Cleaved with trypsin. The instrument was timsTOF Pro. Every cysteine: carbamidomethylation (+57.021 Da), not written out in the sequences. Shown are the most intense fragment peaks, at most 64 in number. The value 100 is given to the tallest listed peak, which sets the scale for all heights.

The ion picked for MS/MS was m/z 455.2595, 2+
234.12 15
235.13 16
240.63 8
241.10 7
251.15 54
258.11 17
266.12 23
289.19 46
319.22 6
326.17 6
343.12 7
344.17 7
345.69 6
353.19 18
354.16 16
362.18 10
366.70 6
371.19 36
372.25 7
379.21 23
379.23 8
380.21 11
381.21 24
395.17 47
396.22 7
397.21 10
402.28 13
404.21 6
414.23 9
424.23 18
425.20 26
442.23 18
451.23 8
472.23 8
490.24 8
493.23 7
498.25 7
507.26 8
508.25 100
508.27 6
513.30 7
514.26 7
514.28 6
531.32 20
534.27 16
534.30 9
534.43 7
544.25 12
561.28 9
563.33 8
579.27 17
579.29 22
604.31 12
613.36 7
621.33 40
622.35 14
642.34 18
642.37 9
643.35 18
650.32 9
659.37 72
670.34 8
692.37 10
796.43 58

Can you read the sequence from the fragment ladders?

A neutral mass of 908.504 Da follows from the precursor at m/z 455.2595 with charge 2+.

y series, read from the C-terminus, beginning at water plus a proton (19.018):
y? 289.19: +270.17 = an open gap
y? 402.28: +113.09 = L/I
y? 531.32: +129.04 = E
y? 659.37: +128.05 = Q
y? 796.43: +137.06 = H
From the last y ion to the intact peptide (MH+): 113.08 = L/I

From the N-terminus, the b series, with one proton (1.007) as its origin:
b2 251.15: +250.14 = tentatively H + L/I, order unknown
b3 379.21: +128.06 = Q
b4 508.25: +129.04 = E
b5 621.33: +113.08 = L/I
b6 692.37: +71.04 = A
From the end of the b ladder to the whole peptide (MH+, less water): 199.13 = tentatively A + K, order unknown

Result: LHQELA[199.13], incomplete where a mass is shown. L stands for leucine or isoleucine, which have the same mass.

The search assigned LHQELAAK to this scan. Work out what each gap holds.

199.13: AK, 199.132 by calculation
Whole peptide: calculated 908.508 Da, measured 908.504.

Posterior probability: 99%
Peak assignments: 508.25 b(4); 659.37 y(6); 796.43 y(7); 251.15 b(2); 395.17 HQE internal; 289.19 y(3); 621.33 b(5); 371.19 QEL internal; 266.12 HQ internal; 379.21 b(3); 531.32 y(5); 442.23 QELA internal; 642.34 y(6)-NH3; 258.11 QE internal; 402.28 y(4); 604.31 b(5)-NH3; 692.37 b(6); 362.18 b(3)-NH3; 490.24 b(4)-H2O; 513.30 y(5)-H2O